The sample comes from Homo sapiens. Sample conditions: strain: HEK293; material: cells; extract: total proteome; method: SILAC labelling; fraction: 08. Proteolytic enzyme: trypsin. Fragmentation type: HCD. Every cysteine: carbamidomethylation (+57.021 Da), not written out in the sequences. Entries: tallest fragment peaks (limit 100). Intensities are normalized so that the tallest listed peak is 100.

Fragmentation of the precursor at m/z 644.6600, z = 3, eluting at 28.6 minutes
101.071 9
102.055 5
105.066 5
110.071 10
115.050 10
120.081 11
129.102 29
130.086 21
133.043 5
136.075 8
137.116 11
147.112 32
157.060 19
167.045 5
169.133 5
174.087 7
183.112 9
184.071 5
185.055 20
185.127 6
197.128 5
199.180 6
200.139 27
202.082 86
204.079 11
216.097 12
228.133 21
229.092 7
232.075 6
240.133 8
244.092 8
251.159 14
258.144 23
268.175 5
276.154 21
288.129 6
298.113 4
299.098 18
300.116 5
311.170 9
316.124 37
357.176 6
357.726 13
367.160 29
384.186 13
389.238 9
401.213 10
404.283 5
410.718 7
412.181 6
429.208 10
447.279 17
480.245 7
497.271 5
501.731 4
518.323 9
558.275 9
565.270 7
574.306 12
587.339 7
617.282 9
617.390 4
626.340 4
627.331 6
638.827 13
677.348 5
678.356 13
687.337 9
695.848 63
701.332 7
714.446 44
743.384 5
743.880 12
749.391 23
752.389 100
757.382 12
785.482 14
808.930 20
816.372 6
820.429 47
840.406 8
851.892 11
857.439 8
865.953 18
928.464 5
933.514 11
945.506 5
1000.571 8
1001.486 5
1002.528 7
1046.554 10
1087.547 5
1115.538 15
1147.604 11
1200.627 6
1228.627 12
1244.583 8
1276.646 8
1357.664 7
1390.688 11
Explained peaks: immonium E = 102.055, y1-H2O = 129.102, y1-NH3 = 130.086, y1 = 147.112, a2 = 174.087, b2-H2O = 184.071, b2-NH3 = 185.055, int(AL) = 185.127, int(NI-CO) = 200.139, b2 = 202.082, int(NE-CO) = 216.097, int(NI) = 228.133, int(NN) = 229.092, int(NE) = 244.092, y2-H2O = 258.144, y2 = 276.154, a3 = 288.129, b3-H2O = 298.113, b3-NH3 = 299.098, b3 = 316.124, int(INE) = 357.176, y3 = 389.238, a4 = 401.213, b4-NH3 = 412.181, b4 = 429.208, y10++ = 574.306, y11++ = 638.827, y12-NH3++ = 687.337, y12++ = 695.848, y13-H2O++ = 743.384, y13-NH3++ = 743.880, y13++ = 752.389, y14++ = 808.930, y15-NH3++ = 857.439, y15++ = 865.953, y8 = 945.506, y9 = 1046.554, y10 = 1147.604, y11 = 1276.646, y12 = 1390.688
Candidate sequences:
1) SNNIINETTTRNNALEK	99%
Modified residues: none
Calculated monoisotopic mass: 1930.9708 Da
Mass error: -6.5 ppm
Matched intensity: 55%
Observed mass: 1930.958 Da
Order not fixed by the main ion series: S1-N2, T10-A14